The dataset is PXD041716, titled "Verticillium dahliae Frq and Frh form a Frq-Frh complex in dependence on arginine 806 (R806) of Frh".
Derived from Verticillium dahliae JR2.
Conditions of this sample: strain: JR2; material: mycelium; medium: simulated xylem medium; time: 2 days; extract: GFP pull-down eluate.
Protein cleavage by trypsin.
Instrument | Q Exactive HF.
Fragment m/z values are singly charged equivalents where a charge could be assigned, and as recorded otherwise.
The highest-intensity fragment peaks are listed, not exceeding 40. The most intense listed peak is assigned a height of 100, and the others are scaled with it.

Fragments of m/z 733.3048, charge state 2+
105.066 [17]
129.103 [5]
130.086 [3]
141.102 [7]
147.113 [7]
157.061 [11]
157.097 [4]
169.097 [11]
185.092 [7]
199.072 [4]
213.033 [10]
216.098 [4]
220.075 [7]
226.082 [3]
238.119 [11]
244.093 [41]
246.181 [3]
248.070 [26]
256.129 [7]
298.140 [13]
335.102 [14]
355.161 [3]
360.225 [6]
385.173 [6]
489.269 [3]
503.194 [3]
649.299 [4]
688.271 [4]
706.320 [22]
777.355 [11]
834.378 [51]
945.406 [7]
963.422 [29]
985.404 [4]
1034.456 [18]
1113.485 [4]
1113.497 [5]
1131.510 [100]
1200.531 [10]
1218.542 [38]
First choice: SC(+57.02)SPAEGAGC(+57.02)ENVK - 99%
Chemical formula: C56H92N18O24S2
Monoisotopic mass: 1464.5973 Da
Mass error: -1.6 ppm
Explained intensity: 90%
Cleavages seen: 12 of 13
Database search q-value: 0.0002
Source protein: galacturonan 1,4-alpha-galacturonidase (BJF96_g3585, A0AA44WL13)
Position in protein: 389-402
Peptide ends: one end was not made by the enzyme
Peak labels: 129.103 (y(1)-H2O) | 130.086 (y(1)-NH3) | 141.102 (int PA-CO) | 147.113 (y(1)) | 157.097 (int SP-CO) | 169.097 (int PA) | 185.092 (int SP) | 216.098 (int EN-CO) | 220.075 (a(2)) | 226.082 (int EN-H2O) | 238.119 (int SPA-H2O) | 244.093 (int EN) | 246.181 (y(2)) | 248.070 (b(2)) | 256.129 (int SPA) | 298.140 (int PAE) | 335.102 (b(3)) | 355.161 (int PAEG) | 360.225 (y(3)) | 385.173 (int SPAE) | 489.269 (y(4)) | 503.194 (b(5)) | 649.299 (y(5)) | 706.320 (y(6)) | 777.355 (y(7)) | 834.378 (y(8)) | 945.406 (y(9)-H2O) | 963.422 (y(9)) | 1034.456 (y(10)) | 1113.497 (y(11)-H2O) | 1131.510 (y(11)) | 1200.531 (y(12)-H2O) | 1218.542 (y(12))